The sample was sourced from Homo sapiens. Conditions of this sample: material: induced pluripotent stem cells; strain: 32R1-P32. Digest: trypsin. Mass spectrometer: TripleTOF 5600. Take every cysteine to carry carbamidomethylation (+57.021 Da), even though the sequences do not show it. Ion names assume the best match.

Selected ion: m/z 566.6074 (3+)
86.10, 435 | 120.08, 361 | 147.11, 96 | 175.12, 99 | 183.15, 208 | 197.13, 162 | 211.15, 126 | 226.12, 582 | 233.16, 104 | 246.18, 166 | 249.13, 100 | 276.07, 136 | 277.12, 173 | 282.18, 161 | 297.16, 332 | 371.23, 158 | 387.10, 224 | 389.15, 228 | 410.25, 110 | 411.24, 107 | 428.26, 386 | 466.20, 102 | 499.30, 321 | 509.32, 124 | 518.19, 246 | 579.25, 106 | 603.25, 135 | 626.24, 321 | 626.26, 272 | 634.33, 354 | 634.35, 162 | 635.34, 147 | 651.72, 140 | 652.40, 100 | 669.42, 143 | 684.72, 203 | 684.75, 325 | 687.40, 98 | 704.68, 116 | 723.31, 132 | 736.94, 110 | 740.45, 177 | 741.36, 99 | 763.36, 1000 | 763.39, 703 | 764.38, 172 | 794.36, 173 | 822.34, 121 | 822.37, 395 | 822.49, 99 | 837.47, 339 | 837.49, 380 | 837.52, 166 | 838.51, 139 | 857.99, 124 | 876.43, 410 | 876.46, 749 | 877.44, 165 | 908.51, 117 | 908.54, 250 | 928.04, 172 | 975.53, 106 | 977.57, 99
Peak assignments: 86.10: Imm-L/I, 120.08: Imm-F, 147.11: y1, 246.18: y2, 249.13: a2, 277.12: b2, 389.15: internal CDI, 518.19: internal IECD, 626.24: b5, 634.33: y5, 723.31: b6, 763.36: y6, 822.37: b7, 876.46: y7, 975.53: y8
Peptide call: FEEYGPVIECDIVK 99%
Mods: only the fixed ones | Elemental formula: C77H116N16O25S | Calculated mass: 1696.8018 Da | Precursor error: -0.9 ppm | Neutral mass: 1696.800 Da | Residues whose order the peaks leave open: F1-E2, E3-G5, C10-I12